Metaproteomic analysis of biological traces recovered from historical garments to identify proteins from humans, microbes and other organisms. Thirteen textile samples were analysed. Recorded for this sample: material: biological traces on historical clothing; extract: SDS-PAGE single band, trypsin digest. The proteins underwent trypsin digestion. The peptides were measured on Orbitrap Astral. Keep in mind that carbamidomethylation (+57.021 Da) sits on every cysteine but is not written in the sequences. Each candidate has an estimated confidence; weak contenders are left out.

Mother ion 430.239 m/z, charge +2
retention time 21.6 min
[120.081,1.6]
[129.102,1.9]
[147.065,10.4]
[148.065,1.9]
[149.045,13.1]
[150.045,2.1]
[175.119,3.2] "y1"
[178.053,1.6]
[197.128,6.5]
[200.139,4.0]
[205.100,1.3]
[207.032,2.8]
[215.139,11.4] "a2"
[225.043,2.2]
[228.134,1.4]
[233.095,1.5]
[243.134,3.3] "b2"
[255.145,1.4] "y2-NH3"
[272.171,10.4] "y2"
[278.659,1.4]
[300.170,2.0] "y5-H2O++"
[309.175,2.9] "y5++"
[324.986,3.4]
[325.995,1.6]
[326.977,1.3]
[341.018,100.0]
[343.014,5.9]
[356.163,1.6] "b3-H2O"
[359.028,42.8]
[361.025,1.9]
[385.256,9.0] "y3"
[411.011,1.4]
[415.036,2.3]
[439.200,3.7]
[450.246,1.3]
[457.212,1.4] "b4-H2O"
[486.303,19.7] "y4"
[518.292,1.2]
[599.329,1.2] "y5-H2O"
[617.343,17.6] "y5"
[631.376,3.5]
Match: EIMTLPR, 98%
Modified residues: none
Elemental formula: C37H66N10O11S
Monoisotopic mass: 858.4633 Da
Backbone bonds with an ion: 5 of 6
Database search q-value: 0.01
Order not shown by the fragments: E1-I2